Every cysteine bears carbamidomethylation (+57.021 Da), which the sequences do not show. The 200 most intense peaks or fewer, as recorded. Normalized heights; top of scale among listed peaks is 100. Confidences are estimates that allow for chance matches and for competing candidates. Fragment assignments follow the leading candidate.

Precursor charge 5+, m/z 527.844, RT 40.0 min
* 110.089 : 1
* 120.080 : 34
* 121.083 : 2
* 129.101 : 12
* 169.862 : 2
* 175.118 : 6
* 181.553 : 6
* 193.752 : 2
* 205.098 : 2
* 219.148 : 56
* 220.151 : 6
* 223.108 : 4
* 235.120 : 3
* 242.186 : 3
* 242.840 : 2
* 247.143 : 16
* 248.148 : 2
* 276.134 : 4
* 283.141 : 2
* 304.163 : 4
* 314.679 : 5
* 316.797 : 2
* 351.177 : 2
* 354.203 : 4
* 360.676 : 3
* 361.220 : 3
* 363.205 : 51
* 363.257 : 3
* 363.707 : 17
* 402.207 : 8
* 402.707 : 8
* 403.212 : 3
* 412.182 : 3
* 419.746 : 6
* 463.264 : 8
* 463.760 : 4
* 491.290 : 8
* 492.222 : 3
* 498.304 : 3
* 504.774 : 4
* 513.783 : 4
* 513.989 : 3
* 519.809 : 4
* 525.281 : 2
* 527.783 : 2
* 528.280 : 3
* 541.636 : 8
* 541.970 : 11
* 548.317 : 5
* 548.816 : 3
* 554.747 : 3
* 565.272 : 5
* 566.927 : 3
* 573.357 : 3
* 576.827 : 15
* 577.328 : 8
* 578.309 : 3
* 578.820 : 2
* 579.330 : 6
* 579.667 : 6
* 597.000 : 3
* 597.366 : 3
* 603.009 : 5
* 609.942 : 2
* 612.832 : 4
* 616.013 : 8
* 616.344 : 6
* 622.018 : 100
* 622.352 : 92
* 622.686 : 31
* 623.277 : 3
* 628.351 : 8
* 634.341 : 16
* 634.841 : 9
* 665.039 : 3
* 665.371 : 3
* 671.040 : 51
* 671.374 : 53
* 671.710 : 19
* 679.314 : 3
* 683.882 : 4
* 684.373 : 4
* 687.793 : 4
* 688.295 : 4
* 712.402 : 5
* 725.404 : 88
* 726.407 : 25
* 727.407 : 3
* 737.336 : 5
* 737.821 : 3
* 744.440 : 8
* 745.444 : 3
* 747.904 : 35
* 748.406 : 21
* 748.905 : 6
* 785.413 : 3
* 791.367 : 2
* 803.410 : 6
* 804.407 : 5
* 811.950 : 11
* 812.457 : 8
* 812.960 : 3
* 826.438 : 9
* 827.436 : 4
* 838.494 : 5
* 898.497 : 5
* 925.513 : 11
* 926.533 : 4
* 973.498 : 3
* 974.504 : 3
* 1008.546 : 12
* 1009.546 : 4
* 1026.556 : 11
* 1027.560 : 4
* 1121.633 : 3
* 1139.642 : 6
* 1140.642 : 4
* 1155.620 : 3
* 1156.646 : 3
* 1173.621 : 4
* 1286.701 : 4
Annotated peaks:
ion	m/z
y1 +R	175.118
y5²⁺	360.676
y9²⁺	554.747
y10²⁺ +H	623.277
y11²⁺ +E	687.793
y12²⁺ +V	737.336
b3 +VNH	351.177
b5 +VD	565.272
b5²⁺	283.141
b7 +PE	791.367
y11²⁺ isotope	688.295
Peptide: VNHVDPEEEIVEHGAMEEREMR
Probability correct: 90%
Mods: none; Molecular formula: C108H171N33O40S2; Calculated monoisotopic mass: 2634.1802 Da; Explained intensity: 3%; Bond coverage: 9 of 21; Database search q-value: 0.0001; Organism: Homo sapiens; Precursor neutral mass: 2634.184 Da; Order taken from the database: V1-H3, V4-D5, P6-E7, E8-I10, G14-E17, E18-M21

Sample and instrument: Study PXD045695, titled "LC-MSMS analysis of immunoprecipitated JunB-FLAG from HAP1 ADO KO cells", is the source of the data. Organism(s): Homo sapiens. Flag-Trap immunoprecipitation of JUNB-FLAG, on-bead reduction (DTT), alkylation (chloroacetamide), overnight Arg-C digestion, C18 desalting; nanoLC (Ultimate 3000, EASY-spray) coupled to Orbitrap Eclipse, label-free DDA. Recorded for this sample: strain: HAP1; material: cells; genotype: ADO knockout, transfected with JUNB-FLAG plasmid; health: chronic myelogenous leukemia derived cell line; treatment: non-targeting control siRNA; dose: 25 nM siRNA; medium: IMDM; extract: JUNB-FLAG immunoprecipitation (Flag-Trap), Arg-C digest. Instrument and fragmentation method: Orbitrap Eclipse, HCD.